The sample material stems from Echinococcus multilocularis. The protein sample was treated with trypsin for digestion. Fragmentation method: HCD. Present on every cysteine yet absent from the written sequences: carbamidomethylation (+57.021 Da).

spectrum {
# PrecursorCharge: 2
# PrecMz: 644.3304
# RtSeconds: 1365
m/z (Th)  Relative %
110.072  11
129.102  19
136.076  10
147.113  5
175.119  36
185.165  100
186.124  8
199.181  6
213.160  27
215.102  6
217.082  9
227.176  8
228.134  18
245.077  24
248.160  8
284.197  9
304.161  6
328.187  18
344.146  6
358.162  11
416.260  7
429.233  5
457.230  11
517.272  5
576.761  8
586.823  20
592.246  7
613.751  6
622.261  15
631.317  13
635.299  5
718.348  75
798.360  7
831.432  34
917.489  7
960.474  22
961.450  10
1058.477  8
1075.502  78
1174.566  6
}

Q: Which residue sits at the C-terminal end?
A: Arginine (R)

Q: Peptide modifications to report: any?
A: Modifications to report: none.

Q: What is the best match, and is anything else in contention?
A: LVDEISNNVER, probability 99%

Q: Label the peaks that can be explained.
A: 175.12 [y1], 185.17 [a2], 213.16 [b2], 215.10 [int. VD], 217.08 [int. DE-CO], 245.08 [int. DE], 304.16 [y2], 328.19 [b3], 344.15 [int. VDE], 358.16 [int. DEI], 429.23 [a4], 457.23 [b4], 517.27 [y4], 631.32 [y5], 718.35 [y6], 831.43 [y7], 960.47 [y8], 1058.48 [y9-NH3], 1075.50 [y9], 1174.57 [y10]